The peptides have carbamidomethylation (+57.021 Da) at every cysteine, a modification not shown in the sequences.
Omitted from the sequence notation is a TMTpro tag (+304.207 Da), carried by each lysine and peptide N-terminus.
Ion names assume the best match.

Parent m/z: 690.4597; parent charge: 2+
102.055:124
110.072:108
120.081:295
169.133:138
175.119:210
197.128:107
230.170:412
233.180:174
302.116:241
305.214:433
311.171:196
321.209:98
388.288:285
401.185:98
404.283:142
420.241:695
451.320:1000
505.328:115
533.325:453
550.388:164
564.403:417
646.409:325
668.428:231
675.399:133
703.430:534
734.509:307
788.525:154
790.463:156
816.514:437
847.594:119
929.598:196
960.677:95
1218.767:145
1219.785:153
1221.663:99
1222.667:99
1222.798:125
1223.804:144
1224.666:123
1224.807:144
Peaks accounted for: y1 (451.320), y2 (564.403), y4 (734.509), y5 (847.594), y6 (960.677), b1 (420.241), b2 (533.325), b3 (646.409), b4 (703.430), b5 (816.514), b6 (929.598), a2 (505.328), a5 (788.525), cleaved tag (305.214)
Candidate peptides: {"DLLGIIK": "50%", "DLLGLLK": "50%"}
These differ only by I and L, which have the same mass.
Observed mass: 1378.905 Da

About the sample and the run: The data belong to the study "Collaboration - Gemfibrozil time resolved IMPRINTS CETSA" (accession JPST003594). Sample source (organism): Homo sapiens. Experimental condition: strain: PC3; fraction: 18. Cleaved with trypsin. Measured on Q Exactive (HCD).